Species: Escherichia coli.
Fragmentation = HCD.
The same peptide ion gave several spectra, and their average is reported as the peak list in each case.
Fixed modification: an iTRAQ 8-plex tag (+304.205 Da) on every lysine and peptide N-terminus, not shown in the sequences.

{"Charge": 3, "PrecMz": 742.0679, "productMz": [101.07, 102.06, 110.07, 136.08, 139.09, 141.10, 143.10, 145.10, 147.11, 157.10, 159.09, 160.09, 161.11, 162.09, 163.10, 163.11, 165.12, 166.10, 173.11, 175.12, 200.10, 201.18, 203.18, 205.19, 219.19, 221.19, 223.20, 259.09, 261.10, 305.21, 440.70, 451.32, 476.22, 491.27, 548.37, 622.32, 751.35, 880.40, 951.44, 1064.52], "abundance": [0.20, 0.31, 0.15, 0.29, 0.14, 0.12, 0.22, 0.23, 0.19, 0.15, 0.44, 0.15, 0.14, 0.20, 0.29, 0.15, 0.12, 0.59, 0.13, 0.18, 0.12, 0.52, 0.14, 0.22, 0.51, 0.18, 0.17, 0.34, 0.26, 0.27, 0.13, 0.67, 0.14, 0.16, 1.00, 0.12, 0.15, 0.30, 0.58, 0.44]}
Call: GEMEEALIAQNWPK (very high, 99%)
Modified residues: only the fixed ones | Theoretical neutral mass: 2223.1819 Da | Bonds covered: 8 of 13 | Source protein: Putative NAD(P)-binding protein YraR (yraR, P45469) | Position in protein: 127-140
Fragment matches: 451.32: y1; 548.37: y2; 491.27: b2; 622.32: b3; 751.35: b4; 880.40: b5; 951.44: b6; 1064.52: b7; 101.07: Imm-Q; 102.06: Imm-E; 159.09: Imm-W; 305.21: tag ion